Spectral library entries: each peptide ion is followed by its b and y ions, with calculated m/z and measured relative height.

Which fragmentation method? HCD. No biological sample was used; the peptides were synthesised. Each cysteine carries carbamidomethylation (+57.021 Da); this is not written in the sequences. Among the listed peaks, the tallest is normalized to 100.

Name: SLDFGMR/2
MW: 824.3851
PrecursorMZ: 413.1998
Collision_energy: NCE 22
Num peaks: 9
175.119 3 y1+
201.123 24 b2+
306.159 1 y2+
316.150 9 b3+
363.181 10 y3+
369.684 3 y6++
510.249 22 y4+
625.276 100 y5+
738.360 2 y6+

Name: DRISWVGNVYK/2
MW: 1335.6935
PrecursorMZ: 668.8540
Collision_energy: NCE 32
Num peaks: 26
147.113 57 y1+
272.135 10 b2+
310.176 100 y2+
329.669 2 b5++
340.192 1 y6++
379.203 5 b6++
385.219 4 b3+
407.714 5 b7++
409.245 11 y3+
464.735 10 b8++
472.251 6 b4+
514.270 15 b9++
523.287 4 y4+
580.309 19 y5+
595.801 1 b10++
611.341 42 y10++
658.331 24 b5+
679.377 7 y6+
757.399 26 b6+
814.421 24 b7+
865.457 3 y7+
928.464 73 b8+
952.489 6 y8+
1027.532 49 b9+
1065.573 4 y9+
1190.595 21 b10+

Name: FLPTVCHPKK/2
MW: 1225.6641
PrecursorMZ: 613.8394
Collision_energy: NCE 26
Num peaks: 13
147.113 2 y1+
261.160 8 b2+
372.261 3 y3+
435.237 1 y7++
483.763 100 y8++
509.319 1 y4+
540.305 4 y9++
669.350 3 y5+
768.419 3 y6+
855.418 1 b7+
869.466 2 y7+
966.519 29 y8+
1080.566 1 b9+

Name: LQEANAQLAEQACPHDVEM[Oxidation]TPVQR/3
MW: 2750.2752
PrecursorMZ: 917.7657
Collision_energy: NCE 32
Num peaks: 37
175.119 19 y1+
242.150 100 b2+
303.178 6 y2+
371.193 43 b3+
402.246 2 y3+
442.230 19 b4+
499.299 48 y4+
556.273 5 b5+
600.346 14 y5+
614.293 18 y10++
627.310 20 b6+
662.819 28 y11++
742.835 14 y12++
747.382 12 y6+
755.368 5 b7+
778.353 11 y13++
842.383 9 y14++
876.424 20 y7+
906.904 19 y15++
939.489 1 b9+
942.422 48 y16++
975.493 19 y8+
998.964 42 y17++
1062.994 16 y18++
1090.520 22 y9+
1098.512 22 y19++
1155.534 17 y20++
1191.052 15 y21++
1225.060 2 b22++
1227.579 6 y10+
1255.574 19 y22++
1324.631 52 y11+
1484.662 13 y12+
1555.699 8 y13+
1683.758 5 y14+
1812.800 4 y15+
1883.837 3 y16+

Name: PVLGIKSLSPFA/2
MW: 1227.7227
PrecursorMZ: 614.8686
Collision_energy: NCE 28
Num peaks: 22
197.128 93 b2+
237.123 10 y2+
310.213 30 b3+
334.176 100 y3+
367.234 17 b4+
421.208 21 y4+
448.284 4 b9++
480.318 19 b5+
496.811 66 b10++
516.808 1 y10++
570.345 34 b11++
608.413 5 b6+
621.324 2 y6+
695.445 4 b7+
749.419 17 y7+
808.529 14 b8+
862.503 8 y8+
895.561 85 b9+
919.525 43 y9+
1032.609 84 y10+
1131.677 10 y11+
1139.682 1 b11+

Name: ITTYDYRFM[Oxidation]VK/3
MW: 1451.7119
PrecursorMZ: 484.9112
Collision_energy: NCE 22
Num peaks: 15
147.113 1 y1+
215.139 13 b2+
246.181 1 y2+
316.187 1 b3+
393.217 1 y3+
430.228 24 y6++
479.250 4 b4+
487.742 1 y7++
569.273 8 y8++
594.277 2 b5+
619.797 100 y9++
670.321 94 y10++
859.449 1 y6+
974.476 1 y7+
1137.540 1 y8+

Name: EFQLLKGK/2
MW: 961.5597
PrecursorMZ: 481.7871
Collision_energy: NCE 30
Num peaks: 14
147.113 12 y1+
204.134 67 y2+
277.118 13 b2+
332.229 79 y3+
343.732 10 y6++
405.177 19 b3+
417.266 25 y7++
445.313 87 y4+
518.261 6 b4+
558.397 100 y5+
631.345 2 b5+
686.456 61 y6+
816.461 7 b7+
833.524 7 y7+

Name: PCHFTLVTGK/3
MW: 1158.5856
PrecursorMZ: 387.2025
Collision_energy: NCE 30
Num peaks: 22
147.113 27 y1+
198.078 8 b3++
202.629 2 y4++
204.134 56 y2+
258.091 9 b2+
259.171 1 y5++
271.613 10 b4++
305.182 100 y3+
322.136 31 b5++
378.679 7 b6++
395.150 63 b3+
404.250 53 y4+
428.213 1 b7++
451.758 4 y8++
517.334 31 y5+
531.774 8 y9++
542.218 14 b4+
618.382 16 y6+
643.266 19 b5+
756.350 12 b6+
765.451 5 y7+
855.418 1 b7+